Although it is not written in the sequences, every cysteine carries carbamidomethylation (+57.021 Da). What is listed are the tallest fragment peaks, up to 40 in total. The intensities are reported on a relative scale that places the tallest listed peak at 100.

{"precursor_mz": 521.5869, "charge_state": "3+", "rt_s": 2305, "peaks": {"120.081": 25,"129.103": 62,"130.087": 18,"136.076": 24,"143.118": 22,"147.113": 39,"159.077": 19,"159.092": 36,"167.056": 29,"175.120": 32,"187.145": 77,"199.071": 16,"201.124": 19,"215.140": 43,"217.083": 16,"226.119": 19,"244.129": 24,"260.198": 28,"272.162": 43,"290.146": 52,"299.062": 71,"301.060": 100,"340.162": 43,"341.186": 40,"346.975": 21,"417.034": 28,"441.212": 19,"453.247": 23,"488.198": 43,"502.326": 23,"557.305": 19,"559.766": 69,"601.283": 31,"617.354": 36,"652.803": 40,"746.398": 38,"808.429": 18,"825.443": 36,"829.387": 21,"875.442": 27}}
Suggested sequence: KDEDLSEEDLELK
Chance of being right: 0.99
Mods: none
Chemical formula: C65H107N15O29
Calculated monoisotopic mass: 1561.7359 Da
Precursor mass error: +1.9 ppm
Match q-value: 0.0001
Order taken from the database: K1-D2, E3-D4, L10-E11
Annotated peaks: 147.11 is y1; 260.20 is y2; 502.33 is y4; 617.35 is y5; 746.40 is y6; 875.44 is y7; 244.13 is b2; 488.20 is b4; 601.28 is b5; 129.10 is y1-H2O; 130.09 is y1-NH3; 226.12 is b2-H2O

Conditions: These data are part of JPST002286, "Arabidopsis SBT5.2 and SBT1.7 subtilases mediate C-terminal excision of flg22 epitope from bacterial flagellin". The study sought Arabidopsis apoplastic proteases that cleave bacterial flagellin at the C-terminus of the flg22 epitope. Proteins secreted into submerged culture medium were separated by native two-dimensional electrophoresis, active gel pieces were found with a fluorescence-quenching substrate and identified by in-gel digestion proteomics. Flagellin digests made with medium from wild-type and subtilase mutant plants were compared, and the leaf apoplast proteome was compared with the submerged culture medium proteome. Sample conditions: organism: Arabidopsis thaliana; strain: Columbia; material: submerged culture medium; genotype: wild type; medium: B5 liquid medium with 1% sucrose; extract: Lys-C/trypsin digest. The protease here was trypsin. Fragmentation: HCD; instrument: Q Exactive.